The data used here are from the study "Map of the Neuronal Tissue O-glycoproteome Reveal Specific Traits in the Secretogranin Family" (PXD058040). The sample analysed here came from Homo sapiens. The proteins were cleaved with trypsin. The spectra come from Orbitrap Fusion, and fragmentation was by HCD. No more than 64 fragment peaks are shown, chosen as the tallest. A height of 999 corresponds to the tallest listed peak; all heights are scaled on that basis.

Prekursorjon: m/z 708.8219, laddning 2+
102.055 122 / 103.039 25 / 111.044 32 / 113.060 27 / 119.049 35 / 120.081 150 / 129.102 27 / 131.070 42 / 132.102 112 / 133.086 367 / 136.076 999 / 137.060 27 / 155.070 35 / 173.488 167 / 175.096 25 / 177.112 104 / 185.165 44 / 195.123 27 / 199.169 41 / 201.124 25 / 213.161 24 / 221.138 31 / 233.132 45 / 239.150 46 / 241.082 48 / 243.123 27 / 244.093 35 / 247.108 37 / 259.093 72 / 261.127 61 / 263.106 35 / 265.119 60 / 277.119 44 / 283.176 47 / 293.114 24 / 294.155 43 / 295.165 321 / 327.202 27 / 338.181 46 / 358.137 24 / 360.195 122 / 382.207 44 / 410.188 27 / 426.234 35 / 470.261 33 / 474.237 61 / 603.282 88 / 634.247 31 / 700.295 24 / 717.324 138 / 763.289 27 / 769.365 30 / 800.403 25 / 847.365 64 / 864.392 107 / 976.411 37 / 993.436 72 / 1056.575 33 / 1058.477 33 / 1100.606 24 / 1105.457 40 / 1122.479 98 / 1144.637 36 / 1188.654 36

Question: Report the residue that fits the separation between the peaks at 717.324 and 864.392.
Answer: Gap 147.068: phenylalanine (F), residue mass 147.068.

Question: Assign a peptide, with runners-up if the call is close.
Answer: M(+15.99)LVNENFEEYL
How sure: near certain, 99%

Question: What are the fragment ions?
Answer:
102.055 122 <imm E> / 103.039 25 <?> / 111.044 32 <?> / 113.060 27 <?> / 119.049 35 <?> / 120.081 150 <imm F> / 129.102 27 <?> / 131.070 42 <?> / 132.102 112 <y1> / 133.086 367 <?> / 136.076 999 <imm Y> / 137.060 27 <?> / 155.070 35 <?> / 173.488 167 <?> / 175.096 25 <?> / 177.112 104 <?> / 185.165 44 <internal-LV-28> / 195.123 27 <?> / 199.169 41 <?> / 201.124 25 <?> / 213.161 24 <internal-LV> / 221.138 31 <?> / 233.132 45 <a2> / 239.150 46 <?> / 241.082 48 <internal-EE-18> / 243.123 27 <?> / 244.093 35 <internal-NE> / 247.108 37 <?> / 259.093 72 <internal-EE> / 261.127 61 <b2> / 263.106 35 <?> / 265.119 60 <internal-EY-28> / 277.119 44 <internal-FE> / 283.176 47 <?> / 293.114 24 <internal-EY> / 294.155 43 <?> / 295.165 321 <y2> / 327.202 27 <internal-LVN> / 338.181 46 <?> / 358.137 24 <internal-NEN> / 360.195 122 <b3> / 382.207 44 <?> / 410.188 27 <?> / 426.234 35 <?> / 470.261 33 <?> / 474.237 61 <b4> / 603.282 88 <b5> / 634.247 31 <?> / 700.295 24 <?> / 717.324 138 <b6> / 763.289 27 <?> / 769.365 30 <?> / 800.403 25 <?> / 847.365 64 <b7-17> / 864.392 107 <b7> / 976.411 37 <b8-17> / 993.436 72 <b8> / 1056.575 33 <?> / 1058.477 33 <b9-64> / 1100.606 24 <?> / 1105.457 40 <b9-17> / 1122.479 98 <b9> / 1144.637 36 <?> / 1188.654 36 <?>